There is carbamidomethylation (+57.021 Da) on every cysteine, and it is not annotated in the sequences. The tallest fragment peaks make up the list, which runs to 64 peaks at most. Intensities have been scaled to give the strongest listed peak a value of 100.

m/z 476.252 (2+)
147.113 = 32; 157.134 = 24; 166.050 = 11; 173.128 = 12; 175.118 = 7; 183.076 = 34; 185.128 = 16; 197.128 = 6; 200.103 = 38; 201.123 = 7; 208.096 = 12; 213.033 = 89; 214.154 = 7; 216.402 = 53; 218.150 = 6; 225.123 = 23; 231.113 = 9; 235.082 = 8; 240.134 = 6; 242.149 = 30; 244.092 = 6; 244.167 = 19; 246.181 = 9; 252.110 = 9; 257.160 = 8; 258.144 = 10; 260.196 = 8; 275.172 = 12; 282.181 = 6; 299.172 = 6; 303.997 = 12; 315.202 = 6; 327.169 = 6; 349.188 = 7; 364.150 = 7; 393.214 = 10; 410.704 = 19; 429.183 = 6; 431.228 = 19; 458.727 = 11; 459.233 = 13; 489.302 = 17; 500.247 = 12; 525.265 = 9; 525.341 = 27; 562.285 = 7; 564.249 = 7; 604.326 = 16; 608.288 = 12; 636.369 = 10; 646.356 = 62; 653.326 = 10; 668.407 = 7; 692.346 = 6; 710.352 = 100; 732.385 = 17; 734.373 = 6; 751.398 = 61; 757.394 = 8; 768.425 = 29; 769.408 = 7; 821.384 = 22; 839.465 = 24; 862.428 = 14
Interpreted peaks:
147.113,y1 +K
246.181,y2 +V
393.214,y3 +M(+15.99)
653.326,y5 +PY
327.169,y5++
710.352,y6 +G
242.149,b2 +LQ
299.172,b3 +G
646.356,y6-CH4SO
821.384,y7-NH3
225.123,b2-NH3
214.154,a2
Call: LQGPYM(+15.99)VK
How sure: fairly confident, 85%
Other possibilities: AQFDTLQK via the M+1 peak - doubtful, 5%
Modified residues: oxidation on M6
Chemical formula: C43H70N10O12S
Explained intensity: 28%
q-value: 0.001
From protein: Elongator complex protein 3 (ELP3, Q2KJ61)
Residues: 537-544
Taxon: Bos taurus
Order not fixed by the main ion series: L1-Q2, P4-Y5

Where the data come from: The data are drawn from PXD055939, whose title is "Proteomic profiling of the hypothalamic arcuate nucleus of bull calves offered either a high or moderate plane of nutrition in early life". Derived from Bos taurus. Recorded for this sample: material: hypothalamic arcuate nucleus. The digesting enzyme was trypsin. Setup: Q Exactive HF, HCD.